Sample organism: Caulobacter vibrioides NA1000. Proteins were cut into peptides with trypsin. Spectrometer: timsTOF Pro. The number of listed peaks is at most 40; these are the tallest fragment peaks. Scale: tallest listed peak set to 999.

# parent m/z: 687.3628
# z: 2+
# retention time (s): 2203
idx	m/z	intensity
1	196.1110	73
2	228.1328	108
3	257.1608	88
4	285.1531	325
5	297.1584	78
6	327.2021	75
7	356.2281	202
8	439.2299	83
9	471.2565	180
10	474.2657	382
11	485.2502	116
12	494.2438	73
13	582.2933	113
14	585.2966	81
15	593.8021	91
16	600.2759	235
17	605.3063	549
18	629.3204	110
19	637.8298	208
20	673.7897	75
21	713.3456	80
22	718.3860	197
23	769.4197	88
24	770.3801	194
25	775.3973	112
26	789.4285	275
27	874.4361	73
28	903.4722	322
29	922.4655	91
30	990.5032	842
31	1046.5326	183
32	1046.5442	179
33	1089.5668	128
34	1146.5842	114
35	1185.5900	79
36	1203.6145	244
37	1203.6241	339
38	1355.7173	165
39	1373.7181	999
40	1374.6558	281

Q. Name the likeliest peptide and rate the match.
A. VAGGVSNALMGEIR
Probability correct: 99%

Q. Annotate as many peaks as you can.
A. 228.1328 b3, 257.1608 a4, 285.1531 b4, 471.2565 b6, 474.2657 y4, 585.2966 b7, 593.8021 y12-NH3(2+), 605.3063 y5, 629.3204 y13-NH3(2+), 637.8298 y13(2+), 718.3860 y6, 769.4197 b9, 789.4285 y7, 903.4722 y8, 990.5032 y9, 1089.5668 y10, 1146.5842 y11, 1185.5900 y12-H2O, 1203.6145 y12, 1373.7181 parent

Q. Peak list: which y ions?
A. y4, y5, y6, y7, y8, y9, y10, y11, y12 and y13.

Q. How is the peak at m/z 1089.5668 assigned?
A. The ion observed at m/z 1089.5668 is y10. It represents the last 10 residues (VSNALMGEIR), charge 1+.